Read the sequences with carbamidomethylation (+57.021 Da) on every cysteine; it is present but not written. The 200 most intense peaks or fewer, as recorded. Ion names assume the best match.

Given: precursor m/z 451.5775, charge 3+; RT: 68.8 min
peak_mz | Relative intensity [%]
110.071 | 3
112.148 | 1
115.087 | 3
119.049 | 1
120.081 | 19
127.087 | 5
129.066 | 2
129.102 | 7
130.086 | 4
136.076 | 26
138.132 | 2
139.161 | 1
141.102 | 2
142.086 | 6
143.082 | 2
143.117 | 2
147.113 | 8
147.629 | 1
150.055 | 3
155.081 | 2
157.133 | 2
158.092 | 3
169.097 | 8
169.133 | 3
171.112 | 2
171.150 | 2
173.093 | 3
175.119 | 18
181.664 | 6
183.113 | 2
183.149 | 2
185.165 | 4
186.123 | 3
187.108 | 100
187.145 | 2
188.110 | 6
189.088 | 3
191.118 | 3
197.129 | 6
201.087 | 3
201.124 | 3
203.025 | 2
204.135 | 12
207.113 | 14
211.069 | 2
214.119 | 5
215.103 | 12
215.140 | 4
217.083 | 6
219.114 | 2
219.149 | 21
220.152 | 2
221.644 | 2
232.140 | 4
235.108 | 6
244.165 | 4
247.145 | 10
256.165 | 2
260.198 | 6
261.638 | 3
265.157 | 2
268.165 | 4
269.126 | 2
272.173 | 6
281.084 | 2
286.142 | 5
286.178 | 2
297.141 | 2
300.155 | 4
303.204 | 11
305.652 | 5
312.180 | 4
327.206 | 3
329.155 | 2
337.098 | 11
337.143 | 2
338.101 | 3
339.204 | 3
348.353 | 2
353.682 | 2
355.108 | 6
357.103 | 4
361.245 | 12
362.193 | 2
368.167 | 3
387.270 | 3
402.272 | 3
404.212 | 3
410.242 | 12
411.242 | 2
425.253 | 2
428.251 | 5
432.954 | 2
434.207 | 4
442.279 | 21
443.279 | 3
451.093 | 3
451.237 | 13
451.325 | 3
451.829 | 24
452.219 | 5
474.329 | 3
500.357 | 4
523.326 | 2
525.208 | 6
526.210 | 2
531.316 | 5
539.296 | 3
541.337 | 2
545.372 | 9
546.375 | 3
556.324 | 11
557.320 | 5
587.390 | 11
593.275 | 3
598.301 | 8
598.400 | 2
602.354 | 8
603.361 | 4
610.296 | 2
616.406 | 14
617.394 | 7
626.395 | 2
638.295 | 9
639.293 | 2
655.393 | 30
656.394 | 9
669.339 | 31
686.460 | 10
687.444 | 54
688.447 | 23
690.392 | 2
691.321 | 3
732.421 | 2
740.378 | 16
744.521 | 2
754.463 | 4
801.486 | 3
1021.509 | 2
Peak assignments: 147.113 (y1 +K); 204.135 (y2 +G); 303.204 (y3 +V); 402.272 (y4 +V); 531.316 (y5 +E); 602.354 (y6 +A); 525.208 (b5); 638.295 (b6 +L); 129.102 (y1-H2O); 130.086 (y1-NH3); 186.123 (y2-H2O); 187.108 (y2-NH3); 286.178 (y3-NH3); 610.296 (a6); 256.165 (internal VVG); 300.155 (internal AEV); 110.071 (immonium H); 188.110 (y2-NH3 isotope); 526.210 (b5 isotope); 603.361 (y6 isotope); 639.293 (b6 isotope)
Ranking:
1) GSNHELLAEVVGK | 99%
Error: +0.8 ppm
Explained intensity: 22%
Bonds covered: 8 of 12
Organism: Mycobacterium tuberculosis
Neutral mass: 1351.711 Da

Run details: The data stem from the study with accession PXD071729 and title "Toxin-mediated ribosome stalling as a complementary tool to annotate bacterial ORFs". Species: Mycobacterium tuberculosis H37Rv. Protease for the digest: trypsin. What were the spectra measured on? Orbitrap Eclipse.